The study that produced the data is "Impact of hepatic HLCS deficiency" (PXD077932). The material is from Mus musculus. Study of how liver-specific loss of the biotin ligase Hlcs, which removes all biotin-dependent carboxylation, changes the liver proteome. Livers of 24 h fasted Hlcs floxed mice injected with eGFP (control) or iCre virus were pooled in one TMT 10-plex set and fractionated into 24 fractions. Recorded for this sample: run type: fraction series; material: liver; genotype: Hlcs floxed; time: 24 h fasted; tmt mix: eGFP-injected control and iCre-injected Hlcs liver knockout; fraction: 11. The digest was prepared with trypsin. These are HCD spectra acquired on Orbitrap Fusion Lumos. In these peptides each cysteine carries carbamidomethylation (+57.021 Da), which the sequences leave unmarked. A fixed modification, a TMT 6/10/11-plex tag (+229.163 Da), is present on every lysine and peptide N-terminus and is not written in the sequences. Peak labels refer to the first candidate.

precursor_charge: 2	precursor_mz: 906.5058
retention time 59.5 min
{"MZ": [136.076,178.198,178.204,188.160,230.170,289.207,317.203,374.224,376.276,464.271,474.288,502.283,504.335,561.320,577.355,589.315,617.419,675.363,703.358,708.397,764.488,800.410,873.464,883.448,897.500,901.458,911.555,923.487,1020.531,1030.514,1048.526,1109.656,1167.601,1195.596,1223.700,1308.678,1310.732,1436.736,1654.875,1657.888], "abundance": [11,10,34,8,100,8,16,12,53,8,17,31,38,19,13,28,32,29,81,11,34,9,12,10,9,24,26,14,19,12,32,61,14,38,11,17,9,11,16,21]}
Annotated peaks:
376.276,y1+ +K
504.335,y2+ +Q
617.419,y3+ +L
764.488,y4+ +F
911.555,y5+ +F
1109.656,y7+ +PT
1223.700,y8+ +N
1310.732,y9+ +S
317.203,b1+ +S
374.224,b2+ +G
502.283,b3+ +Q
589.315,b4+ +S
703.358,b5+ +N
800.410,b6+ +P
901.458,b7+ +T
1048.526,b8+ +F
1195.596,b9+ +F
1308.678,b10+ +L
1436.736,b11+ +Q
883.448,b7-H2O+
1030.514,b8-H2O+
289.207,a1+
474.288,a3+
561.320,a4+
675.363,a5+
873.464,a7+
1020.531,a8+
1167.601,a9+
897.500,parent-H2O++
230.170,cleaved tag
Potential peptides:
* SGQSNPTFFLQK (0.99)
Monoisotopic mass: 1810.9983 Da
Error: -0.7 ppm
Share of listed intensity explained: 85%
Bond coverage: 11 of 11
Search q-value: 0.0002